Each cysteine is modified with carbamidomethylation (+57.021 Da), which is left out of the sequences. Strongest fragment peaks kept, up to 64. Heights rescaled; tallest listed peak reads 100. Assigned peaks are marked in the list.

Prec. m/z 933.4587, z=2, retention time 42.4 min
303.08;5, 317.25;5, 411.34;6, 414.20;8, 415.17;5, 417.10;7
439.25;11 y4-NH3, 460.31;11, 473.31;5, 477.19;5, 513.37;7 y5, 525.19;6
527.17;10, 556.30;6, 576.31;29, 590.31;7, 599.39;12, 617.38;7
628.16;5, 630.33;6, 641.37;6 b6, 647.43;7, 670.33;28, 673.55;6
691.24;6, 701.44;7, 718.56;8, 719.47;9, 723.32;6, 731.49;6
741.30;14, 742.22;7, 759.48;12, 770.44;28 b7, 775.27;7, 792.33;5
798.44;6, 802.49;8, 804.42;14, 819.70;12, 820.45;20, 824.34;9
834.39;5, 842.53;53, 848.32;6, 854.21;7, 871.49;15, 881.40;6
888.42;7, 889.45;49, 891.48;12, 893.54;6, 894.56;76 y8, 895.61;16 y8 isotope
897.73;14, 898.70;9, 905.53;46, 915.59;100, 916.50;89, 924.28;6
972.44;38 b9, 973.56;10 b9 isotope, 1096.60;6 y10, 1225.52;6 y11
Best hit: LAFDGHESDPHFGPLAR (85%)
Formula: C84H120N24O25
Precursor error: +9.2 ppm
Share of listed intensity explained: 21%
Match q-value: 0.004
Protein: Acetyltransferase, GNAT family protein (H641_05555, U1GER7)

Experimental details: The biological material was derived from Cutibacterium granulosum DSM 20700. The enzyme used for digestion was trypsin. Acquired on Orbitrap Fusion Lumos with CID. Low-resolution MS/MS; allow 0.5 m/z on fragment masses.